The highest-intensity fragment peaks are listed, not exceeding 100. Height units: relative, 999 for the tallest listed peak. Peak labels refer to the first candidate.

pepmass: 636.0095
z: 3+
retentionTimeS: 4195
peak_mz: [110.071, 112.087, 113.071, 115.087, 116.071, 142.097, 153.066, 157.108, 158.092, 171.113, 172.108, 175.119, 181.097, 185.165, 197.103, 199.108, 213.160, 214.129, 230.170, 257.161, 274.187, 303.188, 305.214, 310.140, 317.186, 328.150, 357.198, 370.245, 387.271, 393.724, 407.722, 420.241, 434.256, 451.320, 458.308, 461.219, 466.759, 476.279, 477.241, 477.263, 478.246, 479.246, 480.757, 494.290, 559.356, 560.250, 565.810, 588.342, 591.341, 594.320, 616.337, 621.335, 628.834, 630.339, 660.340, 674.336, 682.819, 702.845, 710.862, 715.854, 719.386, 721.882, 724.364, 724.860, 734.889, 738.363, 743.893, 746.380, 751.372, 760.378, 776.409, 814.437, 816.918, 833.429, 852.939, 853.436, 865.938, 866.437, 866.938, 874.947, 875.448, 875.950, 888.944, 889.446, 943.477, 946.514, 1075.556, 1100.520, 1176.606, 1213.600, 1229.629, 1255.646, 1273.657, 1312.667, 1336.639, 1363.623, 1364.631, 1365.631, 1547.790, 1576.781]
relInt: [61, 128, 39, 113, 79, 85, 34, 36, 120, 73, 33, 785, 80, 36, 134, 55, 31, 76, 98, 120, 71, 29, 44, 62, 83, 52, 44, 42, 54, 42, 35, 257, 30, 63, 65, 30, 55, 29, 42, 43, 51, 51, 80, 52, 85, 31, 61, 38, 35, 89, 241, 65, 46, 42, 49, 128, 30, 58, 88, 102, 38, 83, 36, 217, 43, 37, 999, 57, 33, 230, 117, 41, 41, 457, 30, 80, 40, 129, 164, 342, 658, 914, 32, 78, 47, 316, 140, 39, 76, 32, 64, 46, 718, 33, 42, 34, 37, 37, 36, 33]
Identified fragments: y1 at 175.119 | y2 at 274.187 | y3 at 387.271 | y4 at 458.308 | y5 at 559.356 | y6 at 719.386 | y7 at 776.409 | y8 at 833.429 | y9 at 946.514 | y10 at 1075.556 | y11 at 1176.606 | y12 at 1273.657 | y14 2+ at 743.893 | b1 at 420.241 | b2 at 477.263 | b3 2+ at 317.186 | b6 2+ at 480.757 | b8 2+ at 565.810 | b9 2+ at 594.320 | b10 2+ at 674.336 | b11 2+ at 724.860 | b12 2+ at 760.378 | b13 2+ at 816.918 | y1-H2O at 157.108 | y1-NH3 at 158.092 | y2-NH3 at 257.161 | y3-NH3 at 370.245 | y12-H2O at 1255.646 | y14-H2O 2+ at 734.889 | b3-NH3 at 616.337 | b4-NH3 2+ at 357.198 | b5-NH3 at 814.437 | b5-NH3 2+ at 407.722 | b6-NH3 at 943.477 | b11-H2O 2+ at 715.854 | b12-H2O 2+ at 751.372 | p-NH3 3+ at 630.339 | internal LG at 171.113 | internal PT-H2O at 181.097 | internal IV-CO at 185.165 | internal PT at 199.108 | internal IV at 213.160 | internal GR at 214.129 | internal PTE-H2O at 310.140 | internal PTE at 328.150 | imm R-NH3 at 112.087 | whole tag at 305.214
First choice: [TMTpro]-DGRPTELGGC[Carbamidomethyl]TAIVR - 99%
Precursor mass error: +0.2 ppm
Backbone bonds with an ion: 14 of 14
From protein: VIP36-like protein (LMAN2L, Q9H0V9)
Position in protein: 191-205
Species: Homo sapiens

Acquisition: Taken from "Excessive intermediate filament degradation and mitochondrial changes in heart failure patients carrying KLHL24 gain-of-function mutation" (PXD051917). organism=Homo sapiens. Digestion enzyme: trypsin. Instrument: Orbitrap Exploris 480 (fragmentation by HCD).